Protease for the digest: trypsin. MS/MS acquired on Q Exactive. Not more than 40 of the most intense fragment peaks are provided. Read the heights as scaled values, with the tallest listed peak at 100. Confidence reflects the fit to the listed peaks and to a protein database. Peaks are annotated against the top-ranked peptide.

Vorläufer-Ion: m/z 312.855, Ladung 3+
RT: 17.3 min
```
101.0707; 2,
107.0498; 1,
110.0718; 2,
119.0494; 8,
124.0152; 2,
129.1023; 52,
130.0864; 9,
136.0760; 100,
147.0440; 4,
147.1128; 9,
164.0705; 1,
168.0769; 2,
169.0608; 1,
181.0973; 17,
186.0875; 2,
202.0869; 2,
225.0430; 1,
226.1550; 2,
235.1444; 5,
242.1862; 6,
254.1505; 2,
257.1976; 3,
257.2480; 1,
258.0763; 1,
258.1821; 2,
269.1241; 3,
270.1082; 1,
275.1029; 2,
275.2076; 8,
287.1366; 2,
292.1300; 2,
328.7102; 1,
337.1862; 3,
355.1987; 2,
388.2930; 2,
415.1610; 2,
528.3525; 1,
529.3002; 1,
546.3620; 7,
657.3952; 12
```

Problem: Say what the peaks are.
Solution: y1 +K (147.1128) | y2 +K (275.2076) | y3 +L (388.2930) | y5 +GT (546.3620) | y1-H2O (129.1023) | y1-NH3 (130.0864) | y2-H2O (257.1976) | y2-NH3 (258.1821) | y5-H2O (528.3525) | y6-NH3 (657.3952) | y6-H2O²⁺ (328.7102) | a2 (235.1444) | internal QG (186.0875) | internal LK (242.1862) | internal QGT-H2O (269.1241) | internal QGT (287.1366) | internal YQ (292.1300) | immonium Q (101.0707) | immonium Y (136.0760)

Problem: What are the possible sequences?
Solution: VYQGTLKK [98%]

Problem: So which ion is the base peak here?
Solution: m/z 136.0760 is due to immonium Y, that is, the immonium ion of tyrosine.